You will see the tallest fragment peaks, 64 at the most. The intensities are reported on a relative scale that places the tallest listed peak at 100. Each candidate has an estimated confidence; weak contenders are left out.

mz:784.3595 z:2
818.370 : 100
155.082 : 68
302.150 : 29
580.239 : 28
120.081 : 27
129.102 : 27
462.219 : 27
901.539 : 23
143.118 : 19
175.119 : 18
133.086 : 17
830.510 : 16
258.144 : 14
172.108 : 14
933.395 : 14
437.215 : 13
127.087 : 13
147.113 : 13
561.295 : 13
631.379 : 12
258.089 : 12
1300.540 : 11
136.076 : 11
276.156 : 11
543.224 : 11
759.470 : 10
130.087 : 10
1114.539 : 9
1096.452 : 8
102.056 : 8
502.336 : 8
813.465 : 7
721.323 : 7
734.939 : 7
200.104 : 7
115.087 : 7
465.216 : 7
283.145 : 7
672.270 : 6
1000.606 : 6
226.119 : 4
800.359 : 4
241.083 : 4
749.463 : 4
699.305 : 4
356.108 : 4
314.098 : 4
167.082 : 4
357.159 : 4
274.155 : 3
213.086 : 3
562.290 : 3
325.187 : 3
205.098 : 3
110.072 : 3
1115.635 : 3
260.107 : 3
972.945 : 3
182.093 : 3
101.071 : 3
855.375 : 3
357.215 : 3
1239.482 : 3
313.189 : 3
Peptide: GLPGFYDPC[Carbamidomethyl]VGEEK (very strong)
Mods: carbamidomethylation on C9 | Chemical formula: C70H102N16O23S | Theoretical neutral mass: 1566.7024 Da | Error: +1.3 ppm | Species: Homo sapiens | Measured neutral mass: 1566.704 Da
Annotation: 102.056 Imm-E, 120.081 Imm-F, 129.102 y1-H2O, 130.087 y1-NH3, 136.076 Imm-Y, 143.118 a2, 147.113 y1, 258.144 y2-H2O, 276.156 y2, 302.150 PGF internal, 325.187 b4, 357.159 PC[Carbamidomethyl]V internal, 462.219 y4, 465.216 PGFY internal, 543.224 PC[Carbamidomethyl]VGE internal, 561.295 y5, 580.239 PGFYD internal, 672.270 PC[Carbamidomethyl]VGEE internal, 699.305 y12^2+, 721.323 y6, 800.359 y7-H2O, 818.370 y7, 933.395 y8, 1096.452 y9, 1300.540 y11

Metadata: Biological source: Homo sapiens. The sample: material: primary macrophages; treatment: influenza A virus infection (H3N2 Udorn); time: 6 h; extract: phosphopeptide enrichment (iron affinity); method: Q Exactive positive DDA top10 HCD, 110 min gradient. Dissociation method: HCD.